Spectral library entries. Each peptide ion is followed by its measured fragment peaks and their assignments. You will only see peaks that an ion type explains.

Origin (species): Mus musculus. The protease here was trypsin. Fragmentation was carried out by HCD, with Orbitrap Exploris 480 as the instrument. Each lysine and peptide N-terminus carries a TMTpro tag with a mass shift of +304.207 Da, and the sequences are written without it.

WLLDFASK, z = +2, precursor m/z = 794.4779
120.081	44	imm. F
159.092	9	imm. W
305.214	59	intact tag
451.320	63	y1
463.299	49	a1
491.294	100	b1
538.353	29	y2
576.385	13	a2
604.379	71	b2
609.390	29	y3
717.463	37	b3
756.459	64	y4
832.490	47	b4
871.487	48	y5
979.559	12	b5
984.570	15	y6
1050.597	7	b6
1097.655	9	y7
Posterior probability: 0.99

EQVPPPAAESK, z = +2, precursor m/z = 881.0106
195.113	4	internal-PP
305.215	7	intact tag
337.188	3	internal-PPAA
363.203	4	internal-PPPA
406.263	6	a1
434.241	6	internal-PPPAA
434.257	32	b1
451.321	12	y1
453.766	4	y6²⁺
466.231	5	internal-PPAAE
502.292	19	y7²⁺
534.323	16	a2
538.354	18	y2
550.819	13	y8²⁺
562.318	100	b2
563.284	7	internal-PPPAAE
633.391	36	a3
661.386	66	b3
667.397	11	y3
738.435	12	y4
758.440	7	b4
809.472	5	y5
906.525	33	y6
1003.578	51	y7
1082.621	4	y8-H2O
1100.631	94	y8
Posterior probability: 0.99

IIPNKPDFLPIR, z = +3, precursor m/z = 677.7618
120.081	14	imm. F
175.119	61	y1
183.150	16	internal-IP-CO
211.144	15	internal-IP
305.214	29	intact tag
368.230	24	y3-NH3
385.256	19	y3
390.303	23	a1
418.299	66	b1
531.384	41	b2
587.895	15	b5²⁺
645.409	100	y5
693.936	14	b7²⁺
750.949	27	y10²⁺
856.487	10	internal-PNKPD
857.490	33	y7
1500.889	38	y10
Posterior probability: 0.99